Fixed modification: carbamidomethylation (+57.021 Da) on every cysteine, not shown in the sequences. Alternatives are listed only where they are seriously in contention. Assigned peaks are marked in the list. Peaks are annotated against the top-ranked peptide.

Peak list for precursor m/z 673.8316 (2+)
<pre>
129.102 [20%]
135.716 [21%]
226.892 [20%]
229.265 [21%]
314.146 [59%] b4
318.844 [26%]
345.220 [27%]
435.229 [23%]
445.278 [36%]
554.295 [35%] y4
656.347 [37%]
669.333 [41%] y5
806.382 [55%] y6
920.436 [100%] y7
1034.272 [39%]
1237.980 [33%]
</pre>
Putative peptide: AGGQINHDLHER, probability 90%
Mods: none; Calculated monoisotopic mass: 1345.6487 Da; Error: -0.0 ppm; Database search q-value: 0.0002; Protein's organism: Homo sapiens; Precursor neutral mass: 1345.649 Da; Residues the ladder does not order: A1-Q4, L9-R12

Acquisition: The sample was prepared from Homo sapiens. Conditions of this sample: strain: HEK293T; material: cells; genotype: 3x-FLAG empty vector; treatment: anti-FLAG pull-down; extract: anti-FLAG immunoprecipitation. Enzyme used for proteolysis: trypsin. Run on Orbitrap Fusion, fragmented with HCD.